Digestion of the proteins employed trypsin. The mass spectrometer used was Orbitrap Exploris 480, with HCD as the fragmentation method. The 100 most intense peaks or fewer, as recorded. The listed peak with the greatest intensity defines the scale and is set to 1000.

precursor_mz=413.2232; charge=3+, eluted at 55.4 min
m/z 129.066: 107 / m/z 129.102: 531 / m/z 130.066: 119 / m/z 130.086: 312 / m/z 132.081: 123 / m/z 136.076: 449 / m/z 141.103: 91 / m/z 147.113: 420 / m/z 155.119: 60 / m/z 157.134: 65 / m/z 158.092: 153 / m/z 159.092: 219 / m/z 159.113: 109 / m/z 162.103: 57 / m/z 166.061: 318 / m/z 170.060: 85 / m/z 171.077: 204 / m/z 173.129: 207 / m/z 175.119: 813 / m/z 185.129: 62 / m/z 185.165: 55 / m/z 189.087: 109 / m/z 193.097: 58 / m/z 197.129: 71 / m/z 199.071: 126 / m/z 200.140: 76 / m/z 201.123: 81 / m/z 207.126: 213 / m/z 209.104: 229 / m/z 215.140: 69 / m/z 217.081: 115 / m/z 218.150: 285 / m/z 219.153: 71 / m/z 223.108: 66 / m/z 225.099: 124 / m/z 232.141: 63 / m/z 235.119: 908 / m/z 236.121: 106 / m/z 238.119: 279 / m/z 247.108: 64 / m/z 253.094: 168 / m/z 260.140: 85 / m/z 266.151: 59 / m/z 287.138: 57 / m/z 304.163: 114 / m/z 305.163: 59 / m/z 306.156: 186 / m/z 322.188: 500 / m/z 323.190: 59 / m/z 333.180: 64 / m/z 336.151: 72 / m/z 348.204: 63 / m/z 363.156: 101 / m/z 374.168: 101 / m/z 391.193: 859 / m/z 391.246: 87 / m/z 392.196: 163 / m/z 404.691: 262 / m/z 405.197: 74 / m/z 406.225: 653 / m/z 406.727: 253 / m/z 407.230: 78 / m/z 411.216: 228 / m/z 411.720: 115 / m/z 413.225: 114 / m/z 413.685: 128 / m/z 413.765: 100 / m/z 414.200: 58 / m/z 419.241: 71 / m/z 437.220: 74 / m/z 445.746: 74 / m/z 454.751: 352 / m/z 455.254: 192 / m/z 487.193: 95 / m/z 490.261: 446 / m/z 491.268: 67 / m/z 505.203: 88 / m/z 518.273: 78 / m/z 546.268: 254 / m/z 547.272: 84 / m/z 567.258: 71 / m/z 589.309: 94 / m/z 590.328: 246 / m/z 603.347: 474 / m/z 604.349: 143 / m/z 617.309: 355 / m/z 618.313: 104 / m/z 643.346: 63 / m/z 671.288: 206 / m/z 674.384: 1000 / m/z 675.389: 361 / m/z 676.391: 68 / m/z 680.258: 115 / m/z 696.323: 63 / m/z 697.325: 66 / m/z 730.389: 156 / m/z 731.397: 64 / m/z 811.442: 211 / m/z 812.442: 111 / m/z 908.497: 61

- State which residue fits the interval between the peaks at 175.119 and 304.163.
  The peaks are 129.044 apart, matching glutamate (E) with residue mass 129.043.

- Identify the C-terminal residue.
  R, that is, arginine.

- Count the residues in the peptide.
  Length: 11 residues.

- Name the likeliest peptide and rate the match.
  ESLPHALVSER, probability 99%

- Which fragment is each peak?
    674.38 y6
  391.19 y3
  175.12 y1
  406.23 y7(2+)
  322.19 HAL internal
  603.35 y5
  490.26 y4
  675.39 y6 M+1
  617.31 b6-H2O
  454.75 y8(2+)
  546.27 b5-H2O
  406.73 y7(2+) M+1
  811.44 y7
  455.25 y8(2+) M+1
  306.16 PHA internal
  392.20 y3 M+1
  730.39 b7-H2O
  158.09 y1-NH3
  604.35 y5 M+1
  199.07 b2-H2O
  217.08 b2
  413.23 p(3+)
  304.16 y2
  812.44 y7 M+1
  189.09 a2
  618.31 b6-H2O M+1
  374.17 y3-NH3
  547.27 b5-H2O M+1
  407.23 y7(2+) M+2
  445.75 y8-H2O(2+)
  419.24 LPHA internal
  676.39 y6 M+2
  491.27 y4 M+1
  731.40 b7-H2O M+1
  348.20 LPH internal
  908.50 y8
  323.19 HAL internal M+1
  287.14 y2-NH3

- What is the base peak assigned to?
  m/z 674.384 represents y6, namely the last 6 residues (ALVSER), charge 1+.